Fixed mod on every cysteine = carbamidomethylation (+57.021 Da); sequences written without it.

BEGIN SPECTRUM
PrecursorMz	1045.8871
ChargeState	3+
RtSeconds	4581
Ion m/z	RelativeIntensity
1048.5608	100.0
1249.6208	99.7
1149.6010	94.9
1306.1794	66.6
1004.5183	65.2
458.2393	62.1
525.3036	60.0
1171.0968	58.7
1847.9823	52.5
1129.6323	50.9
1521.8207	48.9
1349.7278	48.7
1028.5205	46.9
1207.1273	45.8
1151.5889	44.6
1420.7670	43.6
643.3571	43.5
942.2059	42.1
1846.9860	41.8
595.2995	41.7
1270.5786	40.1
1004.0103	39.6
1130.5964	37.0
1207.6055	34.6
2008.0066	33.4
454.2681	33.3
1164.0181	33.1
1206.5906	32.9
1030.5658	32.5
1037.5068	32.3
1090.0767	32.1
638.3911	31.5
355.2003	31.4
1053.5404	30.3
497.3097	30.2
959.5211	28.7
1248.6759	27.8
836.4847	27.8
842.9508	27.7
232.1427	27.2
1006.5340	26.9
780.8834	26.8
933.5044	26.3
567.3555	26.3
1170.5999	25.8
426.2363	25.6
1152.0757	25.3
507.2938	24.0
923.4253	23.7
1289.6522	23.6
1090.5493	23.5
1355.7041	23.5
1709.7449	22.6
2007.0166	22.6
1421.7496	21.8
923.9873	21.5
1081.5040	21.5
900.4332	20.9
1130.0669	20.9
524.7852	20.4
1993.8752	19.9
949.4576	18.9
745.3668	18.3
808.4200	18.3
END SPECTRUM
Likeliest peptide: APGSLVISAYAVCPDITATVTPDLKHPEGR, secure
Calculated monoisotopic mass: 3134.6070 Da
Matched intensity: 66%
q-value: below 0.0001
Order not shown by the fragments: A1-L5, S8-A9, P14-I16, P22-D23, L24-K25, P27-E28, G29-R30
Assignments:
232.1427,y2
355.2003,internal PGSL
426.2363,b5
454.2681,internal PDLK
458.2393,y4
497.3097,a6
507.2938,b6-H2O
524.7852,y9++
525.3036,b6
567.3555,internal PGSLVI
595.2995,y5
638.3911,b7
836.4847,y7
923.9873,y17++
933.5044,y8-H2O
959.5211,b10
1004.0103,y18++
1004.5183,y18++ iso1
1030.5658,b11
1048.5608,y9
1053.5404,y19++
1129.6323,b12
1149.6010,y10
1170.5999,y21++
1171.0968,y21++ iso1
1248.6759,y11
1249.6208,y23++
1289.6522,b13
1306.1794,y24++
1349.7278,y12
1355.7041,y25++
1420.7670,y13
1521.8207,y14
1846.9860,y17
1847.9823,y17 iso1
2007.0166,y18
2008.0066,y18 iso1

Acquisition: Biological source: Homo sapiens. Recorded for this sample: strain: HEK293T; material: cells; genotype: overexpression of Flag-tagged human RIPK1; treatment: anti-Flag pull-down of Flag-RIPK1; extract: anti-Flag immunoprecipitate, in-gel tryptic digest. The peptides come from proteins digested with trypsin. The measurements used Orbitrap Fusion as the mass spectrometer and HCD for fragmentation.